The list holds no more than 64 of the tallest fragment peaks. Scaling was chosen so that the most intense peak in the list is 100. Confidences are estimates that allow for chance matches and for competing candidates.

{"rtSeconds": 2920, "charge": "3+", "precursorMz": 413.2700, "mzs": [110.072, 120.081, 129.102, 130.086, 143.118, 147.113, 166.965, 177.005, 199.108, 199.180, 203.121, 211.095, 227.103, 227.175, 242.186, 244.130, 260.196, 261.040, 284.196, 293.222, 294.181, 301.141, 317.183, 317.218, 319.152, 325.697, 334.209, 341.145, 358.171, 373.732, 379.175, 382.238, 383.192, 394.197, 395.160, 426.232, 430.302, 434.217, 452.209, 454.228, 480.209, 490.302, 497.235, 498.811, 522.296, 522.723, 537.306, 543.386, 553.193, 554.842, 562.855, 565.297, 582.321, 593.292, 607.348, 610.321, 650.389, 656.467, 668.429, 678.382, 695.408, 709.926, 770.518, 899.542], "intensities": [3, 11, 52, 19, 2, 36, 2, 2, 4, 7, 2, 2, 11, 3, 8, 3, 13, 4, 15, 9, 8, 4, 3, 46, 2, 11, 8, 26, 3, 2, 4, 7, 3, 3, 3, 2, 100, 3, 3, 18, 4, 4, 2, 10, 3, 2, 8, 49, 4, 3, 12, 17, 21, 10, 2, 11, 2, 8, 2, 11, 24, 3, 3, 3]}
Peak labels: 147.113 y1+ +K, 260.196 y2+ +L, 317.218 y3+ +G, 430.302 y4+ +L, 543.386 y5+ +L, 656.467 y6+ +L, 770.518 y7+ +N, 498.811 y9++ +PE, 562.855 y10++ +K, 242.186 b2+ +IK, 582.321 b5+ +PEN, 695.408 b6+ +L, 129.102 y1-H2O+, 130.086 y1-NH3+, 565.297 b5-NH3+, 678.382 b6-NH3+, 199.108 PE-CO internal, 199.180 LL-CO internal, 227.103 PE internal, 227.175 LL internal, 284.196 LLG internal, 341.145 PEN internal, 454.228 PENL internal
Rank 1: IKPENLLLGLK
Match confidence: 99%
Other candidates: none
Mods: none | Elemental formula: C58H104N14O15 | Calculated mass: 1236.7806 Da | Backbone bonds with an ion: 9 of 10 | Protein match: Aurora kinase B (AURKB, Q96GD4) | Protein positions: 201-211 | Neutral mass: 1236.788 Da | Order taken from the database: P3-E4

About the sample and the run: Sample species: Homo sapiens. Fragmentation type: HCD.